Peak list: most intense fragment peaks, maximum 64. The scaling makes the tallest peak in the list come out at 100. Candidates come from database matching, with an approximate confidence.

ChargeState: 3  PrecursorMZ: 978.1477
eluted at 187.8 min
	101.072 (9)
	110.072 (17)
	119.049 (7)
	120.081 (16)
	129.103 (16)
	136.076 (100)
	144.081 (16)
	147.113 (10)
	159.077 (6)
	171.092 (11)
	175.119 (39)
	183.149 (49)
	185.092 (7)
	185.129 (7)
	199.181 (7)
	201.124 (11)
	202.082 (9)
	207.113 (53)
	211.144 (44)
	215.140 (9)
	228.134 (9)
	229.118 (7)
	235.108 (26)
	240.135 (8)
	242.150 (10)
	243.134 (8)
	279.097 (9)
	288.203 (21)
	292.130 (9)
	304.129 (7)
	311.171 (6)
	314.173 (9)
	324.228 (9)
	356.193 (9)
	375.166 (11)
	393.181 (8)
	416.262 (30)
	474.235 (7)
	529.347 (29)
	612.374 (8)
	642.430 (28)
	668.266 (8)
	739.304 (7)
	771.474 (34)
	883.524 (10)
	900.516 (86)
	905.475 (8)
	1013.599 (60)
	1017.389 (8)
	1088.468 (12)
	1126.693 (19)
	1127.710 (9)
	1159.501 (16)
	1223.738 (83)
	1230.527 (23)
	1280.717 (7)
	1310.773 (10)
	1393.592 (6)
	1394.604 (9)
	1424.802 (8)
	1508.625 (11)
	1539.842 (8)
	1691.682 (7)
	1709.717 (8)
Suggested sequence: AYGTVASEHGDAAYDNSPLIEELLQLR
Confidence: firm, 99%
Modified residues: none
Formula: C128H198N34O45
Precursor mass error: -1.3 ppm
Intensity explained: 83%
Bonds covered: 19 of 26
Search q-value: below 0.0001
Protein's organism: Bordetella bronchiseptica
Precursor neutral mass: 2931.421 Da
Stretches of unproven order: A1-Y2, V5-D11
Explained peaks:
m/z 101.072: imm Q
m/z 110.072: imm H
m/z 136.076: imm Y
m/z 159.077: internal GT
m/z 175.119: y1
m/z 183.149: internal PL-CO
m/z 185.092: internal SP
m/z 201.124: internal TV
m/z 202.082: internal NS
m/z 207.113: a2
m/z 211.144: internal PL
m/z 215.140: internal IE-CO
m/z 235.108: b2
m/z 242.150: internal LQ
m/z 243.134: internal IE
m/z 279.097: internal YD
m/z 288.203: y2
m/z 292.130: b3
m/z 324.228: internal PLI
m/z 375.166: b4-H2O
m/z 393.181: b4
m/z 416.262: y3
m/z 474.235: b5-H2O
m/z 529.347: y4
m/z 612.374: y10++
m/z 642.430: y5
m/z 771.474: y6
m/z 900.516: y7
m/z 1013.599: y8
m/z 1088.468: b11
m/z 1126.693: y9
m/z 1159.501: b12
m/z 1223.738: y10
m/z 1230.527: b13
m/z 1310.773: y11
m/z 1393.592: b14
m/z 1394.604: b14 isotope
m/z 1424.802: y12
m/z 1508.625: b15
m/z 1539.842: y13
m/z 1691.682: b17-H2O
m/z 1709.717: b17

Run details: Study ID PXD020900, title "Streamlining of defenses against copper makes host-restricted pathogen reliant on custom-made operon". The sample was sourced from Bordetella bronchiseptica. Sample details: material: cells; medium: Stainer-Scholte medium. Enzyme: trypsin. The data come from Q Exactive.